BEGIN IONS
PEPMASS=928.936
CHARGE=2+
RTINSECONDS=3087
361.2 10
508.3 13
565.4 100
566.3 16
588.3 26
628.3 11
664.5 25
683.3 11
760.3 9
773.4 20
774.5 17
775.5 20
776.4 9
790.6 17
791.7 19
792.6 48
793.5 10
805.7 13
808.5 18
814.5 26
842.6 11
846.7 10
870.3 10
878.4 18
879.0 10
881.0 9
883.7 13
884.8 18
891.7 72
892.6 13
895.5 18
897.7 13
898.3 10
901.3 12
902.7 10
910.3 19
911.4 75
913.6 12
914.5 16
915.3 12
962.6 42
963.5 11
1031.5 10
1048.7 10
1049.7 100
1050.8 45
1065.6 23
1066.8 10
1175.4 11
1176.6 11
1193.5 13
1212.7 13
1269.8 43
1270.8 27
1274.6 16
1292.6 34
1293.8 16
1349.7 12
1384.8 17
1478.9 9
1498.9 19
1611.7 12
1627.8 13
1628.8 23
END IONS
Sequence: TQENDGYSAVQVGFVDK (very strong, 99%)
PTMs: none | Monoisotopic mass: 1855.8588 Da | Cleavages seen: 13 of 16 | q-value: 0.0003 | Source protein: Large ribosomal subunit protein uL3 (rplC, A0A1M5ZRW1) | Protein's organism: Butyrivibrio fibrisolvens | Precursor neutral mass: 1855.857 Da | Residues whose order the peaks leave open: T1-Q2, V15-K17
Assigned peaks:
  361.2 y3
  508.3 y4
  565.4 y5
  566.3 y5 isotope
  588.3 b5
  628.3 b6-NH3
  664.5 y6
  775.5 y7-NH3
  776.4 y7-NH3 isotope
  792.6 y7
  793.5 y7 isotope
  808.5 b7
  814.5 y15^2+
  878.4 b8-NH3 or y16^2+
  891.7 y8
  892.6 y8 isotope
  895.5 b8
  962.6 y9
  963.5 y9 isotope
  1049.7 y10
  1050.8 y10 isotope
  1065.6 b10
  1066.8 b10 isotope
  1193.5 b11
  1212.7 y11
  1269.8 y12
  1270.8 y12 isotope
  1274.6 b12-H2O
  1292.6 b12
  1293.8 b12 isotope
  1349.7 b13
  1384.8 y13
  1478.9 b14-H2O
  1498.9 y14
  1627.8 y15

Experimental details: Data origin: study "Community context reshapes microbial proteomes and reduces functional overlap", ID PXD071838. Enzyme used for proteolysis: trypsin. Fragmentation | CID. Expect fragment mass errors of up to 0.5 m/z.